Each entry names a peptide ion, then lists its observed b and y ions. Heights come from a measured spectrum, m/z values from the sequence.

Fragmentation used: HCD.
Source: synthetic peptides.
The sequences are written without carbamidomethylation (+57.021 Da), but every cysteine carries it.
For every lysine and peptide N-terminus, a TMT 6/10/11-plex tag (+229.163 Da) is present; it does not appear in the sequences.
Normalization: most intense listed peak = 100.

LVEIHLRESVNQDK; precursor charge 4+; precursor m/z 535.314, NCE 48
[376.276, 100] y1,
[571.365, 81] b3,
[343.254, 70] b1,
[442.323, 51] b2,
[491.303, 31] y2,
[684.449, 24] b4,
[411.258, 16] b5^2,
[545.850, 8] b7^2,
[364.236, 7] b7^3,
[407.250, 7] b8^3,
[653.888, 7] b9^2,
[610.372, 5] b8^2,
[619.361, 5] y3,
[821.508, 4] b5,
[467.800, 3] b6^2,
[436.261, 2] b9^3,
[659.370, 2] y9^2,
[733.404, 2] y4,
[760.443, 2] b11^2,
[934.592, 2] b6,
[246.155, 1] y2^2

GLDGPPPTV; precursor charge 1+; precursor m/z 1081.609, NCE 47
[515.303, 100] b3,
[287.192, 85] b1,
[400.276, 25] b2,
[572.324, 21] b4,
[316.187, 19] y3,
[413.239, 19] y4,
[219.134, 10] y2,
[669.377, 4] b5

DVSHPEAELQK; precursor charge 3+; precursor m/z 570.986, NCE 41
[531.298, 100] b3,
[376.276, 51] y1,
[668.357, 49] b4,
[504.334, 48] y2,
[444.266, 40] b2,
[345.197, 39] b1,
[447.730, 33] b6^2,
[617.418, 32] y3,
[334.682, 27] b4^2,
[817.498, 22] y5,
[746.461, 15] y4,
[483.248, 13] b7^2,
[547.769, 10] b8^2,
[946.541, 8] y6,
[1043.593, 5] y7,
[383.208, 3] b5^2,
[522.300, 1] y7^2,
[894.452, 1] b6